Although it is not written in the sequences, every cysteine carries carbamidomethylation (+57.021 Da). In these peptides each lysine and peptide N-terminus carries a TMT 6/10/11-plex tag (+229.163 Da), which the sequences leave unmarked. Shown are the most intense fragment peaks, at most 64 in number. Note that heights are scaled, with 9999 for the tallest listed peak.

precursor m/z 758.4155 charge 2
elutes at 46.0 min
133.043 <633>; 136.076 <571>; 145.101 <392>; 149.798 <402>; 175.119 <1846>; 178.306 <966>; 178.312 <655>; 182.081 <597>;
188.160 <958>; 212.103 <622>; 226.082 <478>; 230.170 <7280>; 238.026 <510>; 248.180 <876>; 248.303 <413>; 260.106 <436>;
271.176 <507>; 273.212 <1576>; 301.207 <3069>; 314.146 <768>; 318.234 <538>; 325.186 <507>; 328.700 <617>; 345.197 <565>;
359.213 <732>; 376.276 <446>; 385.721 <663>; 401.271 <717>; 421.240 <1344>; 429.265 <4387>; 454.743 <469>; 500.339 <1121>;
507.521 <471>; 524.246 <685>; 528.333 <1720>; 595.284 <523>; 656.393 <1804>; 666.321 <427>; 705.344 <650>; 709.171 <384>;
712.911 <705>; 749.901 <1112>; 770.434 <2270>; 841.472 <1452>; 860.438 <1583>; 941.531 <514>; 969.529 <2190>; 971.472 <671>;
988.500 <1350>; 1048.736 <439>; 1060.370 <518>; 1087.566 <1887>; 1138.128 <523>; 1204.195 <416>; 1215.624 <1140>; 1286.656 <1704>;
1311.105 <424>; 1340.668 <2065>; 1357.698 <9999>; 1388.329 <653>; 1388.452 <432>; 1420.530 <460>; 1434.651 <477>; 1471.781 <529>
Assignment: AQVQNAQCVLR, almost certain, 99%
PTMs: only the fixed ones; Molecular formula: C60[13C]4H111N20[15N]O19S; Monoisotopic mass: 1514.8190 Da; Precursor mass error: -1.7 ppm; Intensity explained: 53%; Bond coverage: 8 of 10; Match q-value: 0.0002; Protein: Keratin, type I cytoskeletal 20 (Krt20, Q9D312); Protein's organism: Mus musculus; Neutral mass: 1514.816 Da
Peak annotations: y1 +R 175.119; y7 860.438; y8 +Q 988.500; y9 +V 1087.566; y10 +Q 1215.624; b1 +A 301.207; b2 +Q 429.265; b3 +V 528.333; b4 +Q 656.393; b5 +N 770.434; b6 +A 841.472; b7 +Q 969.529; y2-NH3 271.176; y8-NH3 971.472; a1 273.212; a2 401.271; a3 500.339; a7 941.531; p-NH3^2 749.901; internal CV 260.106; internal QNA 314.146; immonium C(cam) 133.043; cleaved tag 230.170

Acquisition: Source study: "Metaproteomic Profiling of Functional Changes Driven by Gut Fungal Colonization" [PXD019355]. Sample from Mus musculus. Recorded for this sample: material: jejunal tissue. Digested with trypsin. The mass spectrometer used was Orbitrap Fusion Lumos, with HCD as the fragmentation method.